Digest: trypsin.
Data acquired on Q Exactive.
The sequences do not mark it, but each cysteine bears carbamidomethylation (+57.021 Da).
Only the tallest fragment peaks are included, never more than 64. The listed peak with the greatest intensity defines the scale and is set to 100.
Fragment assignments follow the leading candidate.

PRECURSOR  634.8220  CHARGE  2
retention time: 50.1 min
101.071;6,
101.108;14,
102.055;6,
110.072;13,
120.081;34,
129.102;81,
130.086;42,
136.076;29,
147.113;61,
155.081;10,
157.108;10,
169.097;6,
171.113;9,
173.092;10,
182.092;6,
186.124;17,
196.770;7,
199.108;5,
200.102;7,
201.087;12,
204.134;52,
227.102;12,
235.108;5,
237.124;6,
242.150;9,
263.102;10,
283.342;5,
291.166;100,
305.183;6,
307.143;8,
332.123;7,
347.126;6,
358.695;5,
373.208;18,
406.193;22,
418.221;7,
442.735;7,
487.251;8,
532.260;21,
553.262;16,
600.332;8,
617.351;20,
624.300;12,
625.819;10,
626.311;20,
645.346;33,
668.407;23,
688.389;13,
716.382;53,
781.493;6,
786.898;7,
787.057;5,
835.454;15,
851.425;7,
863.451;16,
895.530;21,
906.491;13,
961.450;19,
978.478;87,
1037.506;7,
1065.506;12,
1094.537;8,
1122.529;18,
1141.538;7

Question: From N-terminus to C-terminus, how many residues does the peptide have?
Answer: 12 residues long.

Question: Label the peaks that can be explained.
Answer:
147.113  y1 +K
204.134  y2 +G
291.166  y3 +S
406.193  y4 +D
553.262  y5 +F
624.300  y6 +A
851.425  y8 +NI
418.221  b4
532.260  b5 +N
645.346  b6 +I
716.382  b7 +A
358.695  b7++
863.451  b8 +F
978.478  b9 +D
1065.506  b10 +S
1122.529  b11 +G
129.102  y1-H2O
130.086  y1-NH3
186.124  y2-H2O
1037.506  y10-H2O
961.450  b9-NH3
617.351  a6
688.389  a7
835.454  a8
1094.537  a11
625.819  precursor-H2O++
626.311  precursor-NH3++
235.108  internal-FD-CO
263.102  internal-FD
101.108  immonium K
120.081  immonium F

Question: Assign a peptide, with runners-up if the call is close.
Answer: {"RGFGNIAFDSGK": "very strong, 99%"}

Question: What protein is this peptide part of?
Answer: Fibrinogen beta chain (fgb, A0A8C4DSN1), residues 304 to 315.

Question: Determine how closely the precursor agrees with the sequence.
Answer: Referenced to the computed m/z of 634.8227, the error is -1.2 ppm.

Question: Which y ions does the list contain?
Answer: y1, y2, y3, y4, y5, y6 and y8.

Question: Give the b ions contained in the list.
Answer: b4, b5, b6, b7, b8, b9, b10 and b11.